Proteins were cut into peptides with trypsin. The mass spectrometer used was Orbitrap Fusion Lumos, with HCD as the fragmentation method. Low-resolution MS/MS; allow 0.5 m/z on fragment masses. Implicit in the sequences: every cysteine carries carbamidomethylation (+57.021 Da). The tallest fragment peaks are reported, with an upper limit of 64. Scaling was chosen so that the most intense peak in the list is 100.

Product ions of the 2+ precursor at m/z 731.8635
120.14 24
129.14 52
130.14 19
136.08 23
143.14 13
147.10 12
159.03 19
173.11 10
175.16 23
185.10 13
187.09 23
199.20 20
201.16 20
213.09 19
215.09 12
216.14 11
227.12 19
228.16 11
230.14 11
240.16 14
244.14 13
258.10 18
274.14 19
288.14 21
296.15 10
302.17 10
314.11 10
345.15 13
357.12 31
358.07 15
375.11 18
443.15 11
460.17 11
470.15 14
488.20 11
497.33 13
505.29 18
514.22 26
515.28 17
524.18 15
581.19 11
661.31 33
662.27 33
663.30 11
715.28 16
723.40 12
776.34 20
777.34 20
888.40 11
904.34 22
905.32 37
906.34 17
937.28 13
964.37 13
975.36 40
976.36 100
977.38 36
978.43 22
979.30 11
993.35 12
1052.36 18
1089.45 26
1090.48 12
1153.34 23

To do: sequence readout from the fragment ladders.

For precursor m/z 731.8635 and charge 2+: neutral mass 1461.712 Da.

With water plus a proton (19.018) as the starting point, the y ladder from the C-terminus reads:
y1 175.16: +156.14 = R
y2 288.14: +112.98 = L/I
y4 514.22: +226.08 = possibly E + P, or L/I + L/I (order not shown)
y5 661.31: +147.09 = F
y6 776.34: +115.03 = D
y7 904.34: +128.00 = K/Q
y8 975.36: +71.02 = A
Going from the last y ion to the whole peptide (MH+): 487.36 = an unresolved gap

Reading the b ions from the N-terminus, with a proton (1.007) as the start:
b ion 274.14: +273.13 = possibly C(+57.02) + L/I, or S + W (order not shown)
b ion 375.11: +100.97 = T
b ion 488.20: +113.09 = L/I

What the steps support is [273.13 Da]TLA(K/Q)DF[226.08 Da]LR; they leave the rest open. L = Leu or Ile.

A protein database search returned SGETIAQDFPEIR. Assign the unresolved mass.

- SGE: calculated 273.096, observed 273.13
- PE: calculated 226.095, observed 226.08
Its calculated mass is 1461.710 Da, and the precursor gives 1461.712.

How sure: very high, 99%
Assigned peaks: y1 = 175.16 | y2 = 288.14 | y4 = 514.22 | y5 = 661.31 | y6 = 776.34 | y7 = 904.34 | y8 = 975.36 | b3 = 274.14 | b4 = 375.11 | b5 = 488.20 | b4-H2O = 357.12 | b5-H2O = 470.15 | a5 = 460.17 | imm F = 120.14